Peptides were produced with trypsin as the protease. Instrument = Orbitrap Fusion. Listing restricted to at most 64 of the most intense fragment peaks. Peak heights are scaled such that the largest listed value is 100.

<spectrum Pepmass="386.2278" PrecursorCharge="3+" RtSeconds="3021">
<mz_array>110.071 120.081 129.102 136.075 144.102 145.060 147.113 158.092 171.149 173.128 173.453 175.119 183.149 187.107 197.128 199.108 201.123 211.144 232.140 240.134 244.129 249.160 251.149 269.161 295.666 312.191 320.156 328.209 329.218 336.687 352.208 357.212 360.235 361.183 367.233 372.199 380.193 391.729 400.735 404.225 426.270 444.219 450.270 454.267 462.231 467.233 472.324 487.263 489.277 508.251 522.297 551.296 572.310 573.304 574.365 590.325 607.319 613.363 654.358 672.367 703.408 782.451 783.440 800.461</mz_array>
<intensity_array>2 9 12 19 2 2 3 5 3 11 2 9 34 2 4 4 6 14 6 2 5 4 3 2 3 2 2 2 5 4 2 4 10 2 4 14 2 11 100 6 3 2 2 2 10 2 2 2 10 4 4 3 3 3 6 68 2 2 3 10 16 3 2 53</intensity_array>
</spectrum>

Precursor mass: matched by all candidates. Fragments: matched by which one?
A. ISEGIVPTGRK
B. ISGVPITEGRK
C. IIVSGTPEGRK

B

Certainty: almost certain
Fragment ions: 129.10 [y1-H2O]; 145.06 [int. SG]; 147.11 [y1]; 173.13 [a2]; 183.15 [int. PI-CO]; 197.13 [int. VP]; 201.12 [b2]; 211.14 [int. PI]; 240.13 [b3-H2O]; 244.13 [int. SGV]; 295.67 [y5(2+)]; 312.19 [int. PIT]; 329.22 [a4]; 352.21 [y6(2+)]; 357.21 [b4]; 360.24 [y3]; 367.23 [int. GVPI]; 391.73 [y7-H2O(2+)]; 400.74 [y7(2+)]; 426.27 [a5]; 444.22 [int. TEGR]; 450.27 [y8(2+)]; 454.27 [b5]; 489.28 [y4]; 522.30 [y10(2+)]; 572.31 [y5-H2O]; 573.30 [y5-NH3]; 590.33 [y5]; 654.36 [int. PITEGR]; 703.41 [y6]; 782.45 [y7-H2O]; 783.44 [y7-NH3]; 800.46 [y7]